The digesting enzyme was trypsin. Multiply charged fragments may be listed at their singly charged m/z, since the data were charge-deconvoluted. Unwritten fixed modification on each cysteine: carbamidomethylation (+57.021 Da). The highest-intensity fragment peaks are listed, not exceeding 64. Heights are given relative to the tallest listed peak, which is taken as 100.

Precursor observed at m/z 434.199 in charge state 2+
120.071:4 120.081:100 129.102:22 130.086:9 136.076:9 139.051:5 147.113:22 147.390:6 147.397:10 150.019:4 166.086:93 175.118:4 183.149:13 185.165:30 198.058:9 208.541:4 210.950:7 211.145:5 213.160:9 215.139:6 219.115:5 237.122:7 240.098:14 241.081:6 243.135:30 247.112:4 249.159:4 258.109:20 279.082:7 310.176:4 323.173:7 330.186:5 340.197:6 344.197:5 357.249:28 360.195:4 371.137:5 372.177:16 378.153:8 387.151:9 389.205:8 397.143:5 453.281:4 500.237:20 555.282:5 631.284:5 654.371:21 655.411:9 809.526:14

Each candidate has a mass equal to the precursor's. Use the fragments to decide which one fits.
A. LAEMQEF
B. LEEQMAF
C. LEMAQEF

Candidate B. Matched fragment ions of the b and y series: 1 for A, 6 for B and 2 for C.

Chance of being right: 0.95
Peak identities:
  166.086 y1
  237.122 y2
  243.135 b2
  372.177 b3
  500.237 b4
  631.284 b5
  219.115 y2-H2O
  215.139 a2
  240.098 internal-EQ-H2O
  258.109 internal-EQ
  387.151 internal-EEQ
  120.081 immonium F